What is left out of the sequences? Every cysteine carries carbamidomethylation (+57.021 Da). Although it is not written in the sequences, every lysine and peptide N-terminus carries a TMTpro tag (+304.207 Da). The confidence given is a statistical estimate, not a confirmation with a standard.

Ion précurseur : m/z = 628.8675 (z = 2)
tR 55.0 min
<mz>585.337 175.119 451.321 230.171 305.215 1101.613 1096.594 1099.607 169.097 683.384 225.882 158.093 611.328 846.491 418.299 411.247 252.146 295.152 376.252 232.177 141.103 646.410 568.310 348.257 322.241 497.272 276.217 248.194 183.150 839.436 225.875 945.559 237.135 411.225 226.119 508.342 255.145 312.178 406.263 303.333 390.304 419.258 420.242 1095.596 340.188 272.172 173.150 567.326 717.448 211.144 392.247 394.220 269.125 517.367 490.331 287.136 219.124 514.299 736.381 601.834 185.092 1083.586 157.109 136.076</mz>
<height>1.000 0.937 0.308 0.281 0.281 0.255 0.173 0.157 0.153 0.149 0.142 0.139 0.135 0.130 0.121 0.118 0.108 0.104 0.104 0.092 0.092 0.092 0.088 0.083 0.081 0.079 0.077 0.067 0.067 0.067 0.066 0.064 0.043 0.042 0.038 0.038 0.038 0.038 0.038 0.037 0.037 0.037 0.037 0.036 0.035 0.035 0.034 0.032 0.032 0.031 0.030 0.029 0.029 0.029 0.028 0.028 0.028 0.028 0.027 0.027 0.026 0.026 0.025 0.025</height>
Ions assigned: y1-H2O = 157.109, y1-NH3 = 158.093, y1 = 175.119, y2-NH3 = 295.152, intact tag = 305.215, y2 = 312.178, a1 = 390.304, y3-NH3 = 394.220, y3 = 411.247, b1 = 418.299, b2 = 517.367, y5 = 611.328, b3 = 646.410, b4 = 717.448, y7 = 839.436, b5 = 846.491, b6 = 945.559
Plausible peptides:
* LVEAEVHR | 0.99
Modifications: only the fixed ones
Matched intensity: 35%
Taxon: Rattus norvegicus
Residues the ladder does not order: none

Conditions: Sample from Rattus norvegicus. Sample details: material: whole brain. Digestion: trypsin. Tandem mass spectra were obtained on Orbitrap Fusion by means of HCD fragmentation.